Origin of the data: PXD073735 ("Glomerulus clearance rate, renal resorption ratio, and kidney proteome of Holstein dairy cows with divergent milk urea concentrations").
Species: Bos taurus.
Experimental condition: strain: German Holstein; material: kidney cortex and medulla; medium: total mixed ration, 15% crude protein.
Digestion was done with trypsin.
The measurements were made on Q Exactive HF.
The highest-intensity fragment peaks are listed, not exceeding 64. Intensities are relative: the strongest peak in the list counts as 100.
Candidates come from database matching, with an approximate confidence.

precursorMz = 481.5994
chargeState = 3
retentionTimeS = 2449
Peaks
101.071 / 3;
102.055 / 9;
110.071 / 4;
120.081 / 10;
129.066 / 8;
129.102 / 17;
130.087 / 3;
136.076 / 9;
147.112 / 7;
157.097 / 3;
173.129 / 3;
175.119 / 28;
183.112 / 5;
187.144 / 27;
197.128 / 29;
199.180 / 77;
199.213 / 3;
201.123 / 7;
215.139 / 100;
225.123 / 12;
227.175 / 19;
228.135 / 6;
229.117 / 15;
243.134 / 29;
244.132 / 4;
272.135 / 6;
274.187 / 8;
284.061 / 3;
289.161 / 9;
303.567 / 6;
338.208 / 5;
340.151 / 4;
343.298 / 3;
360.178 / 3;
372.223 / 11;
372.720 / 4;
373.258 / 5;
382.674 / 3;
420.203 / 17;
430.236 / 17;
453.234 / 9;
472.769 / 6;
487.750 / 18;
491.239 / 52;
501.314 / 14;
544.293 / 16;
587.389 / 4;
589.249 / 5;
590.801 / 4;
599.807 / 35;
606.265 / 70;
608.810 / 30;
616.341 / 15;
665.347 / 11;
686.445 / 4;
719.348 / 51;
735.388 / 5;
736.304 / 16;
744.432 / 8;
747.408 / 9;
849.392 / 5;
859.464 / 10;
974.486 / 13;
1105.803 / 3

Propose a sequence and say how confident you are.
IIELDDKDQVVR
How sure: 99%

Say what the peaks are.
101.071 -> immonium Q | 102.055 -> immonium E | 175.119 -> y1 | 199.180 -> a2 | 227.175 -> b2 | 274.187 -> y2 | 338.208 -> b3-H2O | 372.720 -> y6++ | 373.258 -> y3 | 430.236 -> y7++ | 487.750 -> y8++ | 501.314 -> y4 | 544.293 -> y9++ | 599.807 -> y10-H2O++ | 608.810 -> y10++ | 616.341 -> y5 | 665.347 -> y11++ | 744.432 -> y6 | 859.464 -> y7 | 974.486 -> y8
Probably co-isolated: EILDAMNR/2 at m/z 481.24, with 243.134 -> b2 | 289.161 -> y2 | 420.203 -> y3 | 491.239 -> y4 | 606.265 -> y5 | 719.348 -> y6